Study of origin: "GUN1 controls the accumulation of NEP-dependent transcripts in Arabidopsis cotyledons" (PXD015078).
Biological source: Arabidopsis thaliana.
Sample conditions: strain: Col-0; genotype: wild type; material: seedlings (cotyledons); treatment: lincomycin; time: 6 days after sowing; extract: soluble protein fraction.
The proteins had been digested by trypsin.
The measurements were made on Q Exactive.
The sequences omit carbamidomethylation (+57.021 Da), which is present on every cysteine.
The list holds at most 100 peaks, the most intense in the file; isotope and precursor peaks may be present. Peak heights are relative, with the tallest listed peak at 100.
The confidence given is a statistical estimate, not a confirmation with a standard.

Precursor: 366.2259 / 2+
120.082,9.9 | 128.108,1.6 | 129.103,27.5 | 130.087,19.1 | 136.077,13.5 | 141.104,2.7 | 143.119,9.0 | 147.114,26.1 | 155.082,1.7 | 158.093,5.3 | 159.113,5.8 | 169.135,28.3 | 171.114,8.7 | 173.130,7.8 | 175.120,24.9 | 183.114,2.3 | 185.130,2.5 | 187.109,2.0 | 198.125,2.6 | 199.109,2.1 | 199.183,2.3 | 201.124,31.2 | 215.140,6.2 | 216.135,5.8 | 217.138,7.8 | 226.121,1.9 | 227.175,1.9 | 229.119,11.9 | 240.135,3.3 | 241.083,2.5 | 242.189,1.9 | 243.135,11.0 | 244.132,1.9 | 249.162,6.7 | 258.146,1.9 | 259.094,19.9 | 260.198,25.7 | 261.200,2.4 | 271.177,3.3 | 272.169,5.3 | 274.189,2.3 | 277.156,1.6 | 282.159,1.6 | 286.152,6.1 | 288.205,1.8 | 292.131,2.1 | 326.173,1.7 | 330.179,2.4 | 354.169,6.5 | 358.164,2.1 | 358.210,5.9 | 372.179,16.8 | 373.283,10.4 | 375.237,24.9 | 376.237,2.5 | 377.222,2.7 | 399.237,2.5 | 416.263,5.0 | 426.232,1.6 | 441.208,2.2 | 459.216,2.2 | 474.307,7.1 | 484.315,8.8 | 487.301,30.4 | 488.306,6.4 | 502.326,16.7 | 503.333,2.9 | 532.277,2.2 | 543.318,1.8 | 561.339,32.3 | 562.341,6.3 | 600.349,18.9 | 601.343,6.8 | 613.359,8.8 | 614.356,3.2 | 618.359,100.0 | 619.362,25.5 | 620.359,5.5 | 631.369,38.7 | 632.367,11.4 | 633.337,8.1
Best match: LGSVSLR
Match probability: 99%
PTMs: none
Error: +4.8 ppm
Explained intensity: 36%
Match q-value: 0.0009
Labelled peaks: y6 (618.359), y5 (561.339), y6 M+1 (619.362), y1 (175.120), y3 (375.237), y6-H2O (600.349), a2 (143.119), b2 (171.114), y4 (474.307), y5 M+1 (562.341), y3-NH3 (358.210), y1-NH3 (158.093), y5-H2O^2+ (272.169), b3-H2O (240.135), y2-NH3 (271.177), y3 M+1 (376.237), GSV-H2O internal (226.121), b3 (258.146), GSV internal (244.132), y2 (288.205)